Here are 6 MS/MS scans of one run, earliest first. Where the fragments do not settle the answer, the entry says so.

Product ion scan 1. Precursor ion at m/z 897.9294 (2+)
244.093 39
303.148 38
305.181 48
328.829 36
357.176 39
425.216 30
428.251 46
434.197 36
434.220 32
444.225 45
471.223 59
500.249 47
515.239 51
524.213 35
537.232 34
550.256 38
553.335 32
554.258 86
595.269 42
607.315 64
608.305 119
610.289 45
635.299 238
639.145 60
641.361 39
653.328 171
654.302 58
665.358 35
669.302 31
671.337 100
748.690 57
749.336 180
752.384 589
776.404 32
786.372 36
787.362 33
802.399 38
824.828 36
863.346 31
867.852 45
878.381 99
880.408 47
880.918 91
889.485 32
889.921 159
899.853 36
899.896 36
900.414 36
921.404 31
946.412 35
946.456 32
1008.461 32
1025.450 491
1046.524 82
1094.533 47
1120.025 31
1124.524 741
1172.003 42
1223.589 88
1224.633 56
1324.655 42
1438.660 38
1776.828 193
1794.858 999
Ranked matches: no reliable match

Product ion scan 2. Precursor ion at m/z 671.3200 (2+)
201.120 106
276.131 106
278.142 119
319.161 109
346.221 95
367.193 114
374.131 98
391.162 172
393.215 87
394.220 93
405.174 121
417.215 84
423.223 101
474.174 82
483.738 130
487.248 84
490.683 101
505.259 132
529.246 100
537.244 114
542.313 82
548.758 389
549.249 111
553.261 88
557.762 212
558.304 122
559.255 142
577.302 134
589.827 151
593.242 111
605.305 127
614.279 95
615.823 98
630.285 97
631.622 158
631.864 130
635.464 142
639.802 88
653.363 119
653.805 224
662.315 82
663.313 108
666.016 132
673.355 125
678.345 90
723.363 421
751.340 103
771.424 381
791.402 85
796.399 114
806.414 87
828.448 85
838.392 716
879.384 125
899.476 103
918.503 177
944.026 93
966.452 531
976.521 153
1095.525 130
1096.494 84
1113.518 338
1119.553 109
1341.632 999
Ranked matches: no confident match

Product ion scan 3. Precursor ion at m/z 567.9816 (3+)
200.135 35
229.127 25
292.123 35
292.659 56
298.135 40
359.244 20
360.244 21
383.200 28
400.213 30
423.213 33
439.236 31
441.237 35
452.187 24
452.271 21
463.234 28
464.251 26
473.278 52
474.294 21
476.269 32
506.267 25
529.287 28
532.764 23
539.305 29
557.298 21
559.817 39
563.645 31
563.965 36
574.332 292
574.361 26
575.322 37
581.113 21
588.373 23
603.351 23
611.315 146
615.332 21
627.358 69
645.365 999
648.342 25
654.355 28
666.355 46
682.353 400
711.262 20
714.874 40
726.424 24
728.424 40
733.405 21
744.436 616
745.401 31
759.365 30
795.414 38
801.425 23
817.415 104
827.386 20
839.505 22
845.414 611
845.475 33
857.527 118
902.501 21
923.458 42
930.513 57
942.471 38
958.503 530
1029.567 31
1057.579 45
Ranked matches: none found

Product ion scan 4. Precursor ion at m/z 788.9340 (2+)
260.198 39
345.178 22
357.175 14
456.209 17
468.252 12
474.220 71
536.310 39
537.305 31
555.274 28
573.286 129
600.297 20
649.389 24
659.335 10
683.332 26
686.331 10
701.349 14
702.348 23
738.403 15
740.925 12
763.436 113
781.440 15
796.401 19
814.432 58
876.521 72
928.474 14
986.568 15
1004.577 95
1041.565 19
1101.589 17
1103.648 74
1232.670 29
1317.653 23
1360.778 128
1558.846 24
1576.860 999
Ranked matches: unknown

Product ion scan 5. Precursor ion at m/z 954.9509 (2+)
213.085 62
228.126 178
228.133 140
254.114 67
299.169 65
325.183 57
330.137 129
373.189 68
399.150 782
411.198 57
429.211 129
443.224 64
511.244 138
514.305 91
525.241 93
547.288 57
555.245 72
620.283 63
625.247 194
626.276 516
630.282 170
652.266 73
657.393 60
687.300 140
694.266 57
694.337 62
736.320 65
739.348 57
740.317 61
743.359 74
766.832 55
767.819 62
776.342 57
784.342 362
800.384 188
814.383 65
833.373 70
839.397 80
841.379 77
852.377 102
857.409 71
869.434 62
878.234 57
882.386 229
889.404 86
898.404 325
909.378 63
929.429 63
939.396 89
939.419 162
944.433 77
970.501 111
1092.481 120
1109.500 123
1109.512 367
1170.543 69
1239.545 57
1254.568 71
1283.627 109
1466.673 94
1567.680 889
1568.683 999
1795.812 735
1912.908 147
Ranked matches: no peptide assigned

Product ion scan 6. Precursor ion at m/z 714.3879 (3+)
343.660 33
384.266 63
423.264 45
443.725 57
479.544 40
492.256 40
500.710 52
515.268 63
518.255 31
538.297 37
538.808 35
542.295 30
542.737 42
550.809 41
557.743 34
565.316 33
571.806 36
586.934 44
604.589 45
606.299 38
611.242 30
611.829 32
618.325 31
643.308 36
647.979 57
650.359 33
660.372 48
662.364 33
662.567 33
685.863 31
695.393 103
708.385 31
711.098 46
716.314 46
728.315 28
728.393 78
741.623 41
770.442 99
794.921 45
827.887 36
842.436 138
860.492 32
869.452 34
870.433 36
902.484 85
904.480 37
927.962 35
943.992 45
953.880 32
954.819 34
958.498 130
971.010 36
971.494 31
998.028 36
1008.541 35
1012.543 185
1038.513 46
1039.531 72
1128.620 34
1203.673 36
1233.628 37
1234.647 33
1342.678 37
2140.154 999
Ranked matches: no peptide assigned

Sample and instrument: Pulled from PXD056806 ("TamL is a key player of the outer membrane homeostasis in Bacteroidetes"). In terms of species, the sample is from Flavobacterium johnsoniae. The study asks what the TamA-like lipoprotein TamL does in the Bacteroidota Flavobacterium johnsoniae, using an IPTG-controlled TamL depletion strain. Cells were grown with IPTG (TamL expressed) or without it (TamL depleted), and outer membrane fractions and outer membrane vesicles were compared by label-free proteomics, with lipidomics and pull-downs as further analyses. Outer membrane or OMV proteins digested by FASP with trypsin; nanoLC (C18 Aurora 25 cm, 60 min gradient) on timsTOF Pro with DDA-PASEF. Experimental condition: medium: CYE medium. Protein cleavage by trypsin. Instrument for these spectra: timsTOF Pro.